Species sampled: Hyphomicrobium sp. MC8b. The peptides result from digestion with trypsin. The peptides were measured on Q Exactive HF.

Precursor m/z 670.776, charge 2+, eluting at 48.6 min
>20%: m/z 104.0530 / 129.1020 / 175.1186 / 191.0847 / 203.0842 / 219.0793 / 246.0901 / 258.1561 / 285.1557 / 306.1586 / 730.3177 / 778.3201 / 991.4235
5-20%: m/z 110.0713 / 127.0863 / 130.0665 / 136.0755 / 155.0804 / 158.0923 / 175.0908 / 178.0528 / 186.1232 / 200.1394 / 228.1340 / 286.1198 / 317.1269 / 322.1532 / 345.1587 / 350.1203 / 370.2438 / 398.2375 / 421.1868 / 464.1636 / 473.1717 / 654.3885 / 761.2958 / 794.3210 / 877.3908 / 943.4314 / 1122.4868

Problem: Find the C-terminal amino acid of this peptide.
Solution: R = arginine.

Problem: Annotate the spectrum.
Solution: 175.1186 = y_1, 306.1586 = y_2, 421.1868 = y_3, 778.3201 = y_6, 877.3908 = y_7, 991.4235 = y_8, 219.0793 = b_2, 350.1203 = b_3, 464.1636 = b_4, 158.0923 = y_1-NH3, 761.2958 = y_6-NH3, 155.0804 = b_2-CH4SO, 286.1198 = b_3-CH4SO, 191.0847 = a_2, 175.0908 = int. AM-CO, 203.0842 = int. AM, 246.0901 = int. MN, 317.1269 = int. AMN, 345.1587 = int. MNV, 473.1717 = int. PMED, 104.0530 = immonium M

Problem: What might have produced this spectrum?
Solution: M[Oxidation]AMNVPMEDMR (95%)

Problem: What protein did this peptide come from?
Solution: Serine--glyoxylate aminotransferase (SAMN04488557_3114, A0A1I7NRR5, Hyphomicrobium facile), residues 21 to 31.

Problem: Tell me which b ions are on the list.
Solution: b2, b3 and b4.

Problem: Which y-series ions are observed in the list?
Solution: y1, y2, y3, y6, y7 and y8.

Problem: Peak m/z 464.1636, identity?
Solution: m/z 464.1636 is identified as b_4, representing the first 4 residues (MAMN), charge 1+.